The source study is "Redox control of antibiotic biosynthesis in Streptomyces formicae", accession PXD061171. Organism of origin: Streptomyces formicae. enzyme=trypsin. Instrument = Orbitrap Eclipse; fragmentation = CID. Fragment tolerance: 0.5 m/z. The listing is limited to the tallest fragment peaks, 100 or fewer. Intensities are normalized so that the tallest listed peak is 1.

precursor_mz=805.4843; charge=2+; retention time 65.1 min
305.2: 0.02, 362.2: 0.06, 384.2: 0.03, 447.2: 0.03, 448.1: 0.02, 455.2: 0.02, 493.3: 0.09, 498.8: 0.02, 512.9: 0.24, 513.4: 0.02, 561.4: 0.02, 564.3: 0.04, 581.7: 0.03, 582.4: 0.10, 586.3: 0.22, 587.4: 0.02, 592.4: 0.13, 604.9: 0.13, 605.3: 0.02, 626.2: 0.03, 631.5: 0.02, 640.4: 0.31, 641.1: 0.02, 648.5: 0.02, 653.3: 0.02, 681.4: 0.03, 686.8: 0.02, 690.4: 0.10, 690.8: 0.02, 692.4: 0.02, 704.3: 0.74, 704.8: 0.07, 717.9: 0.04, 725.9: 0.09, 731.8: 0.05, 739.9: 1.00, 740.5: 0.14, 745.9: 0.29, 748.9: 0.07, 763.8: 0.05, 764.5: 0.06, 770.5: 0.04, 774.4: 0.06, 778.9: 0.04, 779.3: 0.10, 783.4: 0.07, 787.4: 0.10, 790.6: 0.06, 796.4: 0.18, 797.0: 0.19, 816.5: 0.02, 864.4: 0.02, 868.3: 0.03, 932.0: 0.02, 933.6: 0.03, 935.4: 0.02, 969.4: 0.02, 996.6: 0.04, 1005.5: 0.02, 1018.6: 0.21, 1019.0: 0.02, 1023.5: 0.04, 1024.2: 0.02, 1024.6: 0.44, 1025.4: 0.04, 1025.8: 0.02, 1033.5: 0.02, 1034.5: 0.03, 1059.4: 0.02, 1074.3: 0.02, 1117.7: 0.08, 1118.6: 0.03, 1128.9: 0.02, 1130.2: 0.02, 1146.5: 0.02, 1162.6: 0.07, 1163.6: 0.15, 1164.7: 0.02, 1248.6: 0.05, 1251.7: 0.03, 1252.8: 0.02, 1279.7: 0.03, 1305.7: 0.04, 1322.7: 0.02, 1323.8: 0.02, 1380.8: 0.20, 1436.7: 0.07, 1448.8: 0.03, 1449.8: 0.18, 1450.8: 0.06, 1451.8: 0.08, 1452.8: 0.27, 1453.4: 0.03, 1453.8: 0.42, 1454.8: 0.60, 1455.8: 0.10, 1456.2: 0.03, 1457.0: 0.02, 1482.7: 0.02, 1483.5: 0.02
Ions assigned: 586.3 is y6, 1018.6 is y7, 1117.7 is y8, 1248.6 is y9, 362.2 is b1, 493.3 is b2, 592.4 is b3, 1024.6 is b4, 604.9 is b6(2+), 1279.7 is b7, 640.4 is b7(2+), 704.3 is b8(2+), 739.9 is b9(2+), 384.2 is y4-H2O, 564.3 is a3, 996.6 is a4, 1251.7 is a7, 796.4 is prec-H2O(2+), 587.4 is y6 isotope, 1025.4 is b4 isotope, 1118.6 is y8 isotope
Possible identities:
* [TMTpro]-GMVK[TMTpro]PSAQAL, high, 99%
Calculated monoisotopic mass: 1608.9518 Da
Error: +1.4 ppm
Explained intensity: 43%
Species: Streptomyces formicae